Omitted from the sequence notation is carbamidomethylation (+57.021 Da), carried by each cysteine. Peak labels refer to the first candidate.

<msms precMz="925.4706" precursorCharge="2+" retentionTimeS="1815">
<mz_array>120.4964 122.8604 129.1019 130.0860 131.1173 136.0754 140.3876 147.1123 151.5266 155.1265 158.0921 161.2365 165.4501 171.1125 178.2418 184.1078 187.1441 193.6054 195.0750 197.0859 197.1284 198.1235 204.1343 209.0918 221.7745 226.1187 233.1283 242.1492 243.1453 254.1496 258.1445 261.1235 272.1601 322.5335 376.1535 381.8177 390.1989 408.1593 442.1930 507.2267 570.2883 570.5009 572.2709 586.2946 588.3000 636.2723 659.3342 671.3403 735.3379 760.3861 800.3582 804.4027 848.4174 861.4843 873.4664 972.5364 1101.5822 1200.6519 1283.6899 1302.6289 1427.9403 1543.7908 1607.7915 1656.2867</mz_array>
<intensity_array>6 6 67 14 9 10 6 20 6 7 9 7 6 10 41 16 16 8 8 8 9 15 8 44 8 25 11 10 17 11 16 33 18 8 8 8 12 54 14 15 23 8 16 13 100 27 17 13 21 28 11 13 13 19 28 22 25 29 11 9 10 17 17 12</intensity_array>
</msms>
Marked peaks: y1 at 147.1123; y3 at 390.1989; y5 at 588.3000; y6 at 659.3342; y7 at 760.3861; y8 at 873.4664; y9 at 972.5364; y10 at 1101.5822; y11 at 1200.6519; y14 at 1607.7915; y14²⁺ at 804.4027; b2 at 243.1453; y1-H2O at 129.1019; y1-NH3 at 130.0860; y2-H2O at 258.1445; y5-H2O at 570.2883; y12-CH4SO at 1283.6899; y14-CH4SO at 1543.7908; b2-NH3 at 226.1187; b5-CH4SO at 586.2946; b12-H2O²⁺ at 671.3403; int. M(ox)VE at 376.1535; int. PYM(ox) at 408.1593; int. PTNE at 442.1930; int. PYM(ox)V at 507.2267; int. PYM(ox)VE at 636.2723; int. PYM(ox)VEV at 735.3379; Y immonium at 136.0754
Peptide: NKPYM(ox)VEVLTAPTNEK
Match probability: 0.95
Other candidates: n/a
Precursor mass error: -1.4 ppm; Matched intensity: 60%; Bond coverage: 10 of 15; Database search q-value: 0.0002; Termini: one end was not made by the enzyme

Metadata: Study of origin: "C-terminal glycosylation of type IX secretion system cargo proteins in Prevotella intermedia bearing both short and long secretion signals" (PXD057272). Sample: Prevotella intermedia ATCC 25611 = DSM 20706. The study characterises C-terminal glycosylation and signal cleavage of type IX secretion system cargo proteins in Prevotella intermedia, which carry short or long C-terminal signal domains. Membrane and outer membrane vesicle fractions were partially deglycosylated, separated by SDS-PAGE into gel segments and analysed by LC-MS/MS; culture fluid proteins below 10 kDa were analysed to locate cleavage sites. Experimental condition: strain: ATCC 25611; medium: brain-heart infusion and tryptic soy broth with hemin, vitamin K and cysteine; time: 24 h growth. The peptides come from proteins digested with trypsin. Recorded on Orbitrap Fusion Lumos.